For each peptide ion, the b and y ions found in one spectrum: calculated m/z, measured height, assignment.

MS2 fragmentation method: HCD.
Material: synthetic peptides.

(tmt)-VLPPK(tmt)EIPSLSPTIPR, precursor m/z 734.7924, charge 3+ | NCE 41
'175.119': 160 (y1)
'272.172': 270 (y2)
'329.239': 1000 (b1)
'385.256': 50 (y3)
'442.323': 700 (b2)
'486.303': 20 (y4)
'497.347': 90 (b5 2+)
'539.375': 20 (b3)
'561.868': 540 (b6 2+)
'583.356': 150 (y5)
'618.410': 300 (b7 2+)
'666.936': 20 (b8 2+)
'670.388': 90 (y6)
'710.452': 130 (b9 2+)
'766.994': 60 (b10 2+)
'783.472': 60 (y7)
'783.974': 50 (y12 2+)
'810.510': 120 (b11 2+)
'832.501': 230 (y13 2+)
'870.504': 80 (y8)
'881.027': 470 (y14 2+)
'909.561': 30 (b13 2+)
'937.569': 80 (y15 2+)
'967.557': 670 (y9)
'1080.641': 170 (y10)
'1122.729': 20 (b6)
'1209.684': 80 (y11)
'1235.813': 10 (b7)
'1566.942': 10 (y12)
'1663.994': 40 (y13)
'1761.047': 20 (y14)

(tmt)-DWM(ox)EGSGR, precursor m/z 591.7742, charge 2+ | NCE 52
'175.119': 380 (y1)
'232.140': 180 (y2)
'319.172': 60 (y3)
'345.197': 1000 (b1)
'376.194': 400 (y4)
'505.237': 100 (y5)
'531.276': 210 (b2)

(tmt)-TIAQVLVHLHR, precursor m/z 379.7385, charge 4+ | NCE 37
'175.119': 510 (y1)
'281.664': 580 (y4 2+)
'312.178': 290 (y2)
'331.218': 950 (b1)
'387.740': 100 (y6 2+)
'425.262': 510 (y3)
'437.275': 30 (y7 2+)
'444.302': 1000 (b2)
'515.339': 390 (b3)
'562.321': 660 (y4)
'643.398': 110 (b4)
'661.389': 320 (y5)
'774.473': 190 (y6)
'873.542': 30 (y7)

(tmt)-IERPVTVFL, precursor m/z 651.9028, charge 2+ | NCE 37
'132.102': 130 (y1)
'279.170': 940 (y2)
'343.254': 290 (b1)
'363.229': 30 (b4 2+)
'378.239': 20 (y3)
'412.763': 130 (b5 2+)
'463.287': 640 (b6 2+)
'472.297': 260 (b2)
'512.821': 760 (b7 2+)
'586.355': 1000 (b8 2+)
'628.398': 150 (b3)
'675.408': 50 (y6)
'824.519': 40 (b5)
'831.509': 120 (y7)
'925.567': 140 (b6)
'960.551': 170 (y8)
'1024.635': 190 (b7)
'1171.704': 30 (b8)

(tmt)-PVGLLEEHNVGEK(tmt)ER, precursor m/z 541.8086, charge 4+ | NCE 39
'175.119': 260 (y1)
'304.162': 20 (y2)
'327.223': 20 (b1)
'331.213': 80 (y3 2+)
'395.735': 20 (y4 2+)
'399.889': 250 (y8 3+)
'424.245': 220 (y5 2+)
'426.291': 150 (b2)
'442.904': 40 (y9 3+)
'473.780': 310 (y6 2+)
'483.313': 1000 (b3)
'485.918': 30 (y10 3+)
'523.612': 50 (y11 3+)
'530.801': 750 (y7 2+)
'552.816': 80 (b8 2+)
'596.397': 930 (b4)
'599.331': 570 (y8 2+)
'609.838': 70 (b9 2+)
'659.372': 20 (b10 2+)
'661.419': 20 (y3)
'663.852': 310 (y9 2+)
'664.039': 10 (b14 3+)
'709.481': 300 (b5)
'728.373': 360 (y10 2+)
'784.915': 140 (y11 2+)
'838.524': 210 (b6)
'841.457': 30 (y12 2+)
'847.484': 60 (y5)
'869.968': 30 (y13 2+)
'919.502': 30 (y14 2+)
'946.552': 30 (y6)
'967.566': 120 (b7)
'1060.595': 40 (y7)

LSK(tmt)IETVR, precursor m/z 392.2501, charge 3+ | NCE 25
'175.119': 150 (y1)
'201.123': 110 (b2)
'274.187': 30 (y2)
'279.694': 40 (b3 2+)
'309.184': 30 (y5 2+)
'375.235': 340 (y3)
'487.813': 580 (y6 2+)
'504.278': 550 (y4)
'531.329': 1000 (y7 2+)
'558.381': 370 (b3)
'617.362': 230 (y5)

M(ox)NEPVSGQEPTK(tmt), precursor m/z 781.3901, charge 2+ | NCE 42
'262.086': 430 (b2)
'376.276': 300 (y1)
'391.128': 320 (b3)
'477.323': 90 (y2)
'488.181': 20 (b4)
'574.376': 1000 (y3)
'703.419': 150 (y4)
'831.477': 40 (y5)
'888.499': 120 (y6)
'975.531': 220 (y7)
'1074.599': 30 (y8)
'1171.652': 100 (y9)

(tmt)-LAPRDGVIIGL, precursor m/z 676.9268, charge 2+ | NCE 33
'132.102': 40 (y1)
'189.123': 160 (y2)
'302.207': 140 (y3)
'343.254': 790 (b1)
'391.740': 480 (b5 2+)
'414.291': 220 (b2)
'415.292': 40 (y4)
'420.250': 20 (b6 2+)
'469.785': 120 (b7 2+)
'470.285': 50 (y9 2+)
'511.344': 30 (b3)
'526.327': 590 (b8 2+)
'571.381': 20 (y6)
'582.869': 1000 (b9 2+)
'611.379': 500 (b10 2+)
'667.445': 20 (b4)
'938.562': 60 (b7)
'939.562': 180 (y9)
'1010.599': 190 (y10)
'1051.646': 170 (b8)
'1164.730': 60 (b9)
'1221.752': 20 (b10)

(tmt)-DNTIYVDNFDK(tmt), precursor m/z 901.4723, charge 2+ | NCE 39
'345.197': 420 (b1)
'376.276': 1000 (y1)
'459.240': 280 (b2)
'491.303': 190 (y2)
'560.288': 710 (b3)
'638.371': 130 (y3)
'673.372': 540 (b4)
'752.414': 370 (y4)
'836.435': 430 (b5)
'867.441': 200 (y5)
'935.504': 130 (b6)
'966.509': 140 (y6)
'1050.531': 230 (b7)
'1129.573': 190 (y7)
'1164.573': 50 (b8)
'1242.657': 40 (y8)
'1311.642': 20 (b9)
'1343.704': 20 (y9)
'1426.669': 50 (b10)
'1457.747': 10 (y10)

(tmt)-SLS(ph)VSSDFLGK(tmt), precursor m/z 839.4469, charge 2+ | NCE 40
'317.202': 1000 (b1)
'376.276': 620 (y1)
'430.286': 420 (b2)
'433.297': 970 (y2)
'546.381': 370 (y3)
'693.450': 710 (y4)
'808.477': 120 (y5)
'895.509': 150 (y6)
'982.541': 310 (y7)
'1081.609': 110 (y8)

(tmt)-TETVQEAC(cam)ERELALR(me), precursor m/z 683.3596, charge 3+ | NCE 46
'189.135': 1000 (y1)
'302.219': 80 (y2)
'331.218': 160 (b1)
'373.256': 100 (y3)
'386.245': 90 (y6 2+)
'450.767': 30 (y7 2+)
'460.260': 450 (b2)
'486.340': 190 (y4)
'530.782': 20 (y8 2+)
'561.308': 670 (b3)
'566.301': 120 (y9 2+)
'615.382': 160 (y5)
'660.377': 310 (b4)
'717.348': 30 (b10 2+)
'781.870': 50 (b11 2+)
'788.435': 170 (b5)
'794.909': 20 (y13 2+)
'838.412': 30 (b12 2+)
'873.930': 20 (b13 2+)
'917.478': 90 (b6)
'988.515': 50 (b7)

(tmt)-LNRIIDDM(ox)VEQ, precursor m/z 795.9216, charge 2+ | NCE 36
'147.076': 130 (y1)
'276.119': 30 (y2)
'343.254': 30 (b1)
'420.287': 40 (b5 2+)
'457.297': 20 (b2)
'477.800': 340 (b6 2+)
'535.314': 1000 (b7 2+)
'608.831': 170 (b8 2+)
'613.398': 40 (b3)
'658.366': 30 (b9 2+)
'722.887': 70 (b10 2+)
'726.482': 20 (b4)
'839.566': 20 (b5)
'954.593': 90 (b6)
'1069.620': 160 (b7)
'1216.656': 20 (b8)